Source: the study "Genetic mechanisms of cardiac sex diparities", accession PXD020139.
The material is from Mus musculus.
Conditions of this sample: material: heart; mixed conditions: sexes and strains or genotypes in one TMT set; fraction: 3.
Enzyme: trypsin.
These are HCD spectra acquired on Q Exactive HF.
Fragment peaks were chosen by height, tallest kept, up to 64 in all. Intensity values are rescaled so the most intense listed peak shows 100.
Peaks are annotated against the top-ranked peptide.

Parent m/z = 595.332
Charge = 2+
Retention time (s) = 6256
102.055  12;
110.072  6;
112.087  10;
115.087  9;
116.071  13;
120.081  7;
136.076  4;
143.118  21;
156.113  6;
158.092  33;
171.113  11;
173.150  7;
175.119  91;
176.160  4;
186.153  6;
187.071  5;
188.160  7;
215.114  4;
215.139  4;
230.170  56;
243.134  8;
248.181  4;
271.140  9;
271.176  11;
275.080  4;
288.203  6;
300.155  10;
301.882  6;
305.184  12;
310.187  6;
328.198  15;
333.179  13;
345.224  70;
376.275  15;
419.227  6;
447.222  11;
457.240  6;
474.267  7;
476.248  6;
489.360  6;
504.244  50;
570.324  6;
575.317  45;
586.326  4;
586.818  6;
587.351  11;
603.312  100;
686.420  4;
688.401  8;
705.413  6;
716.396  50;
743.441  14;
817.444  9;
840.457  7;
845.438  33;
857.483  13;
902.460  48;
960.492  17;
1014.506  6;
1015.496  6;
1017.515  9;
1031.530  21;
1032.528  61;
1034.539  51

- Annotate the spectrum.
  y1 = 175.119, y2 = 288.203, y3 = 345.224, y4 = 474.267, y5 = 587.351, y6 = 686.420, y7 = 743.441, y8 = 857.483, b1 = 333.179, b2 = 447.222, b3 = 504.244, b4 = 603.312, b5 = 716.396, b6 = 845.438, b7 = 902.460, y1-17 = 158.092, y2-17 = 271.176, y3-17 = 328.198, y4-17 = 457.240, y5-17 = 570.324, y8-17 = 840.457, a1 = 305.184, a2 = 419.227, a3 = 476.248, a4 = 575.317, a5 = 688.401, a6 = 817.444, p-18^2 = 586.326, p-17^2 = 586.818, internal-GI-28 = 143.118, internal-GI = 171.113, internal-EG = 187.071, internal-LE-28 = 215.139, internal-LE = 243.134, internal-NGV = 271.140, internal-LEG = 300.155, immonium E = 102.055, immonium R-17 = 112.087, whole tag = 230.170

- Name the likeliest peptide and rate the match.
  1. [+229.1629]-CNGVLEGIR: 99%

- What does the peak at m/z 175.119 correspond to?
  Ion: y1. m/z: 175.119. Corresponds to the last residue (R), charge 1+.